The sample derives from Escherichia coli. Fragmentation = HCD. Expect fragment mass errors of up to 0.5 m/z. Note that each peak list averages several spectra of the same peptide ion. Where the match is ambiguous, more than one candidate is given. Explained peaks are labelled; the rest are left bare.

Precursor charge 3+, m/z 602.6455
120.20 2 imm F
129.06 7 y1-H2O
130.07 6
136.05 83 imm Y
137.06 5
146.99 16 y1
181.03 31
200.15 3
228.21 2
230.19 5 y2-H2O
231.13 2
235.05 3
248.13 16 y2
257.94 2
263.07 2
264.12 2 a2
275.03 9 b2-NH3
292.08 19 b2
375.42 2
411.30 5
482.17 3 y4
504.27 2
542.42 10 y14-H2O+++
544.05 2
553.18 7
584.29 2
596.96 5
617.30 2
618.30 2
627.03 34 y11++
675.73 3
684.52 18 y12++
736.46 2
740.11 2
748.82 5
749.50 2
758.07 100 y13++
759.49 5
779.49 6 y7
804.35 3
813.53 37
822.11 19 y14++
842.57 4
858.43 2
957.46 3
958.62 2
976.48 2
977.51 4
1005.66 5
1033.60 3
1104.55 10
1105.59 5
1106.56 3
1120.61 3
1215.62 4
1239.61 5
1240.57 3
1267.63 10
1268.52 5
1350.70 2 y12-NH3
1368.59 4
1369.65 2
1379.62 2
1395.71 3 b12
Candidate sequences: {"YQFDFGLRPSIAYTK": 0.99}
Modified residues: none
Monoisotopic mass: 1804.9148 Da
Bonds covered: 9 of 14
Protein: Outer membrane porin F (ompF, P02931)
Organism: Escherichia coli
Residues the ladder does not order: F5-R8, P9-I11